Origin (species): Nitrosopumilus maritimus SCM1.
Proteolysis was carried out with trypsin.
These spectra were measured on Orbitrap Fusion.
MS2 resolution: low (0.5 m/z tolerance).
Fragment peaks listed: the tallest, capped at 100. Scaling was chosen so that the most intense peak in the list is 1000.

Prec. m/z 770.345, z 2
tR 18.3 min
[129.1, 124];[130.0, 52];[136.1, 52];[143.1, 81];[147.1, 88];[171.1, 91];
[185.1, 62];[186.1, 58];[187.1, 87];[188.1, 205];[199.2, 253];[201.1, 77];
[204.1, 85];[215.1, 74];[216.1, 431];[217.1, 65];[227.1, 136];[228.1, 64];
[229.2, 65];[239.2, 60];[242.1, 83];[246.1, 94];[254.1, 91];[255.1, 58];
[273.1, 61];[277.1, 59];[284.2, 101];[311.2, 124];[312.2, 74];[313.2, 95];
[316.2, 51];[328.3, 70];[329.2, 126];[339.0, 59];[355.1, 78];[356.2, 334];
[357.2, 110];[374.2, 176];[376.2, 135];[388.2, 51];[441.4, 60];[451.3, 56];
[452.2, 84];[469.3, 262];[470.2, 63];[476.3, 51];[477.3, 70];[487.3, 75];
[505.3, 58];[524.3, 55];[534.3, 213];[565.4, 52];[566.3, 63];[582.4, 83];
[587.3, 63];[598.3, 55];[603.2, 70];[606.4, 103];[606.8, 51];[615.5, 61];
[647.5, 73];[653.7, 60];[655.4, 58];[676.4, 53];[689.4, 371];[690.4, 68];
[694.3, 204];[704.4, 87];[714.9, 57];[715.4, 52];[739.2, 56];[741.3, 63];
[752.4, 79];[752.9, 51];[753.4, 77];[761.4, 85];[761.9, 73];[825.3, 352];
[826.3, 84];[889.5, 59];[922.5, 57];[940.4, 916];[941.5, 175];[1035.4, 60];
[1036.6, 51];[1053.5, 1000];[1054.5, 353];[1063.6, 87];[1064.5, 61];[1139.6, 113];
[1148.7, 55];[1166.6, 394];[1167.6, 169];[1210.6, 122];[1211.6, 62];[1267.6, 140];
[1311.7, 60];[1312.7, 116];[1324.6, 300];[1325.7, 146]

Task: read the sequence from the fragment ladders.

A precursor at m/z 770.345 with charge 2+ means a neutral mass of 1538.675 Da.

y ladder, starting at 19.018 for water plus a proton, read from the C-terminus:
y1 147.1: +128.1 = K/Q
y? 376.2: +229.1 = a gap (could be D + N, or K/Q + T, in either order)
y? 477.3: +101.1 = T
y? 534.3: +57.0 = G
y? 694.3: +160.0 = C(+57.02)
y? 825.3: +131.0 = M
y? 940.4: +115.1 = D
y? 1053.5: +113.1 = L/I
y? 1166.6: +113.1 = L/I
y? 1267.6: +101.0 = T
y? 1324.6: +57.0 = G
From the end of the y ladder to the whole peptide (MH+): 215.1 = a gap (could be K/Q + S, or N + T, in either order)

Start at 1.007 (a proton) and follow the b series from the N-terminus:
b2 216.1: +215.1 = a gap (could be K/Q + S, or N + T, in either order)
b3 273.1: +57.0 = G
b4 374.2: +101.1 = T
b5 487.3: +113.1 = L/I
b7 715.4: +228.1 = a gap (could be D + L/I, or E + V, or M + P, or N + N, in either order)
b? 1063.6: +348.2 = a gap, not read here

Sequence with mass gaps: [gap 215.1]GTLLDMC[+57.0215]GT[gap 229.1](K/Q). I and L are not distinguished.

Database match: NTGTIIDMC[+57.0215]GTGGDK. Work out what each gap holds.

The gap of 215.1 is NT, calculated 215.091.
The gap of 229.1 is GGD, calculated 229.070.
Whole peptide: calculated 1538.670 Da, measured 1538.675.

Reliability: near certain, 98%
Assignments: y1 +K at 147.1; y4 +GGD at 376.2; y5 +T at 477.3; y6 +G at 534.3; y7 +C[+57.0215] at 694.3; y8 +M at 825.3; y9 +D at 940.4; y10 +I at 1053.5; y11 +I at 1166.6; y12 +T at 1267.6; y13 +G at 1324.6; b2 +NT at 216.1; b3 +G at 273.1; b4 +T at 374.2; b5 +I at 487.3; b7 +ID at 715.4; b10 +MC[+57.0215]G at 1063.6; y1-H2O at 129.1; y7-H2O at 676.4; y14-H2O^2+ at 704.4; b2-NH3 at 199.2; b4-H2O at 356.2; b5-H2O at 469.3; b6-H2O at 582.4; a2 at 188.1; precursor-H2O^2+ at 761.4; y8 isotope at 826.3; y9 isotope at 941.5; y10 isotope at 1054.5; b10 isotope at 1064.5; y11 isotope at 1167.6; y13 isotope at 1325.7